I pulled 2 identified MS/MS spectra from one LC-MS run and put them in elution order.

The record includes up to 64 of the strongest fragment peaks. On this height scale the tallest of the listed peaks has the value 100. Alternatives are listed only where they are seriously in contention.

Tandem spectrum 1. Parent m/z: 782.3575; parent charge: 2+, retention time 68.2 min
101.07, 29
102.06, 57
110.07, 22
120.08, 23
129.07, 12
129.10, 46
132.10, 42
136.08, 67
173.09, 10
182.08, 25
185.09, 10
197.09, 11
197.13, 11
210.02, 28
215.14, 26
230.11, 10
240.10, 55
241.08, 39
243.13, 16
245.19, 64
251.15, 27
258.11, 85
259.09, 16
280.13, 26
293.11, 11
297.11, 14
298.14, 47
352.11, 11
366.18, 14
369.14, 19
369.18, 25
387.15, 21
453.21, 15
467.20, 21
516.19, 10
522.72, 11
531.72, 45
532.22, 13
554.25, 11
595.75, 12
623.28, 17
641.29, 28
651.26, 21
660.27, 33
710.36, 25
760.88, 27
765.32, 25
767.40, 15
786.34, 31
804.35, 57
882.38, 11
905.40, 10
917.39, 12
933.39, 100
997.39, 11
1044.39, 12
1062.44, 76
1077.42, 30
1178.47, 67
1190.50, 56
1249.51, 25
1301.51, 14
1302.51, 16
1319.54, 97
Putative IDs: {"LHDSTSYEEQELL": "highly likely"}
PTMs: none
Formula: C67H102N16O27
Intensity explained: 69%
Species: Homo sapiens
Measured neutral mass: 1562.700 Da
Fragment matches:
101.07 → imm Q
102.06 → imm E
110.07 → imm H
132.10 → y1
136.08 → imm Y
215.14 → int. EL-CO
230.11 → int. EQ-CO
240.10 → int. EQ-H2O
241.08 → int. EE-H2O
243.13 → int. EL
245.19 → y2
251.15 → b2
258.11 → int. EQ
259.09 → int. EE
293.11 → int. YE
366.18 → b3
369.14 → int. EEQ-H2O
387.15 → int. EEQ
453.21 → b4
467.20 → b8^2
516.19 → int. EEQE
522.72 → b9-H2O^2
531.72 → b9^2
554.25 → b5
595.75 → b10^2
623.28 → b6-H2O
641.29 → b6
651.26 → b11-H2O^2
660.27 → b11^2
786.34 → b7-H2O
804.35 → b7
905.40 → a8
933.39 → b8
1062.44 → b9
1190.50 → b10
1302.51 → b11-NH3
1319.54 → b11

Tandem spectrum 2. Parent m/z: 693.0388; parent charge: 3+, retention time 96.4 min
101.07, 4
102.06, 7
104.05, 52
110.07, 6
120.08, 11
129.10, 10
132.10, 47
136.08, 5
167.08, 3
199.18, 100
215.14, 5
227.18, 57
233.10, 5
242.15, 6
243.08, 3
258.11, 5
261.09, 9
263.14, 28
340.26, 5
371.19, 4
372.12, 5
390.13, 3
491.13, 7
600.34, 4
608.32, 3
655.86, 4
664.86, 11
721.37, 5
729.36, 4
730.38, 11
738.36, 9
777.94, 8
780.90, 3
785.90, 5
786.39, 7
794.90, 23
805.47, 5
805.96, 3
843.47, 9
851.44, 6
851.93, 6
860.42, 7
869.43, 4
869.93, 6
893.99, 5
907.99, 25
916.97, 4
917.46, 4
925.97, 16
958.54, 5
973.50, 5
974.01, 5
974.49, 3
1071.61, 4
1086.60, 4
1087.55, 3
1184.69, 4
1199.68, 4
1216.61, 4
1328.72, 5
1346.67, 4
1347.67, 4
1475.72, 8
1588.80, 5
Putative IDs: {"LIIGTTSRKDVLQEMEML": "highly likely"}
PTMs: none
Formula: C89H157N23O29S2
Intensity explained: 66%
Species: Homo sapiens
Measured neutral mass: 2076.095 Da
Fragment matches:
101.07 → imm Q
102.06 → imm E
104.05 → imm M
132.10 → y1
199.18 → a2
227.18 → b2
233.10 → int. EM-CO
242.15 → int. LQ
243.08 → int. EM-H2O
258.11 → int. QE
261.09 → int. EM
263.14 → y2
340.26 → b3
371.19 → int. LQE
372.12 → int. EME-H2O
390.13 → int. EME
777.94 → b14^2
843.47 → b15^2
860.42 → y15-H2O^2
869.43 → y15^2
869.93 → y15^2 M+1
907.99 → b16^2
916.97 → y16-H2O^2
917.46 → y16-NH3^2
925.97 → y16^2
973.50 → b17^2
1184.69 → b11

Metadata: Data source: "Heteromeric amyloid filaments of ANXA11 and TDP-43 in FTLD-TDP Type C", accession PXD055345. Sampled organism(s): Homo sapiens. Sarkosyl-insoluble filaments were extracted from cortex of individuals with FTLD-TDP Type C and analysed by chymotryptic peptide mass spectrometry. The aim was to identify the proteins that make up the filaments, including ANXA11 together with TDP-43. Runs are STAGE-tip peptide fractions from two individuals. Conditions of this sample: material: prefrontal cortex, sarkosyl-insoluble filament extract; clinical group: FTLD-TDP type C; extract: sarkosyl-insoluble, chymotrypsin digest; fraction: 1. Protease used: chymotrypsin. Setup: Q Exactive Plus, HCD.